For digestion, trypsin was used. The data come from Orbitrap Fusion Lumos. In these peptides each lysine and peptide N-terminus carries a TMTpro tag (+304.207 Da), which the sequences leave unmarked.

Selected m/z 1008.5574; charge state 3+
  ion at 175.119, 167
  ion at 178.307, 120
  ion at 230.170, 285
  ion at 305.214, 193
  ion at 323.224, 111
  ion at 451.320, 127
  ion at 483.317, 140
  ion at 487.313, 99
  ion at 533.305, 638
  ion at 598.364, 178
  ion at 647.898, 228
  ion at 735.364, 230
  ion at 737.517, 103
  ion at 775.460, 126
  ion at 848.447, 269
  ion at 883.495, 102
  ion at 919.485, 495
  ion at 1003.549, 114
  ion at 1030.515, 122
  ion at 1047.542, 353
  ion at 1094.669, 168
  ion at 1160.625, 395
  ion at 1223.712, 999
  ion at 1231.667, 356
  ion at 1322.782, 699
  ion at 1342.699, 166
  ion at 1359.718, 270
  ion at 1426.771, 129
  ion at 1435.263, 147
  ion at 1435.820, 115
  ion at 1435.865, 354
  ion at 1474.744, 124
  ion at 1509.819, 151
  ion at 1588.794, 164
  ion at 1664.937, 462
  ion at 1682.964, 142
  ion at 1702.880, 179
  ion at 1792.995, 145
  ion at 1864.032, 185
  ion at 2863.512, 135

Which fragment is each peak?
175.12 y1
533.31 y5
735.36 y7
848.45 y8
919.49 y9
1047.54 y10
1160.63 y11
1231.67 y12
1359.72 y13
1474.74 y14
1588.79 y15
737.52 b1
483.32 b3++
1094.67 b4
1223.71 b5
1322.78 b6
1435.87 b7
775.46 b8++
1664.94 b9
1793.00 b10
1864.03 b11
1030.52 y10-NH3
1342.70 y13-NH3
305.21 intact tag

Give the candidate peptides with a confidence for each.
KVEEEVINDQALQALSDSLGTR [99%]